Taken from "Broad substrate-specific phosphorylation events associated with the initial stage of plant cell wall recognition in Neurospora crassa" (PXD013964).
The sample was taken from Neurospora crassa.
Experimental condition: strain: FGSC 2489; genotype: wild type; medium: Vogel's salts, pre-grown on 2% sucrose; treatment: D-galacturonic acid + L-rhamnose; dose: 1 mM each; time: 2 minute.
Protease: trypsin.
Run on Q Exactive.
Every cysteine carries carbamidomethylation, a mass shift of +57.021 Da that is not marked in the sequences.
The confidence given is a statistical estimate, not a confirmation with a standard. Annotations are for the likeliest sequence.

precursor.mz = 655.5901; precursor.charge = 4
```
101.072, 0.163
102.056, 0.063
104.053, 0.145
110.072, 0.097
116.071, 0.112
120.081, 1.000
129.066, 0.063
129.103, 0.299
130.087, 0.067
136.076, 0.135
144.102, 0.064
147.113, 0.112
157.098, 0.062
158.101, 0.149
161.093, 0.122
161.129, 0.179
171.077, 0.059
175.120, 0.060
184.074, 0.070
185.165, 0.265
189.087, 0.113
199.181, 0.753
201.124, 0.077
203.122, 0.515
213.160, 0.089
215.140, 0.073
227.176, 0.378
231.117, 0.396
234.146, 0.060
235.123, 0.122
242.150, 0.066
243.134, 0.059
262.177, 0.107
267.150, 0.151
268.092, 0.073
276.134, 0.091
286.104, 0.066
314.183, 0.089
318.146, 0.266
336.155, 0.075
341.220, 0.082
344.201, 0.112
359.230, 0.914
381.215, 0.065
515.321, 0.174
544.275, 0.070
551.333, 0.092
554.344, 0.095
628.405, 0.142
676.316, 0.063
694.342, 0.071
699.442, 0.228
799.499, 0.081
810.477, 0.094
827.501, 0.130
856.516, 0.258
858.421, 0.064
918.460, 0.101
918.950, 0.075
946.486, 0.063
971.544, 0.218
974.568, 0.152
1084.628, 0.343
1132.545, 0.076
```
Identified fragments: [(147.11, "y1+"), (234.15, "y2+"), (381.22, "y3+"), (544.28, "y4+"), (1132.55, "y9+"), (918.46, "y15++"), (231.12, "b2+"), (344.20, "b3+"), (129.10, "y1-H2O+"), (130.09, "y1-NH3+"), (203.12, "a2+"), (341.22, "QLV internal"), (101.07, "immonium Q"), (102.06, "immonium E"), (104.05, "immonium M"), (110.07, "immonium H"), (120.08, "immonium F"), (136.08, "immonium Y")]
Candidate peptides: {"MVLVGAGGVPHEQLVE(me)MADKYFSK": 0.20, "MVLVGAGGVPHEQLVEMAD(me)KYFSK": 0.10, "another sequence or form": 0.70}
These differ only in where the modification sits.